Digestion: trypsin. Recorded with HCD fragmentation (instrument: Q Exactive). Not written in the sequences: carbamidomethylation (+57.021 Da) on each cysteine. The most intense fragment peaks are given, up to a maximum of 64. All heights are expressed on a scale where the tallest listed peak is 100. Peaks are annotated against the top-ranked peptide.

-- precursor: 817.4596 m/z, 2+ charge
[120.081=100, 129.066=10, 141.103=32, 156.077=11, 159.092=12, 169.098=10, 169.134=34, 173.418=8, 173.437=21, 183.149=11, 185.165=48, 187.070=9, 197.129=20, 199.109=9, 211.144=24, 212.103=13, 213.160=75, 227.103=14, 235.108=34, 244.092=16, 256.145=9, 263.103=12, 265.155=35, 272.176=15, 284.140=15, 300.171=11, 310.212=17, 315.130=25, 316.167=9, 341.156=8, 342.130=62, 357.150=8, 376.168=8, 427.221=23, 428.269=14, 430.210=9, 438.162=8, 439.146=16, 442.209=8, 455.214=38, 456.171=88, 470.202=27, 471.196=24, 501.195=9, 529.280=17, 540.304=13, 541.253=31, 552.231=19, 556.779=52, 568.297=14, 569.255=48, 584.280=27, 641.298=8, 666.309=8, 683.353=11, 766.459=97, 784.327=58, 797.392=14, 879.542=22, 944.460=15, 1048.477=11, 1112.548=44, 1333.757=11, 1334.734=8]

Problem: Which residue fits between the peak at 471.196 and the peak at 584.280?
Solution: Observed difference: 113.084. Matching residue: leucine or isoleucine (L/I). Residue mass: 113.084.

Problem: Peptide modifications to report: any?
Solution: No, none.

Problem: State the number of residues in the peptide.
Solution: It has 16 residues.

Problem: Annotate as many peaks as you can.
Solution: 156.077 is y1 +H, 357.150 is y4 +GGS, 471.196 is y5 +N, 584.280 is y6 +I, 683.353 is y7 +V, 797.392 is y8 +N, 944.460 is y9 +F, 1112.548 is y11 +PA, 556.779 is y11++, 213.160 is b2 +IV, 185.165 is a2, 310.212 is int VLP, 316.167 is int PAF, 430.210 is int PAFN, 529.280 is int PAFNV, 120.081 is immonium F

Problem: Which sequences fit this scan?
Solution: IVLPVPAFNVINGGSH [high, 99%]

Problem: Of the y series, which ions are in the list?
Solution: y1, y4, y5, y6, y7, y8, y9 and y11.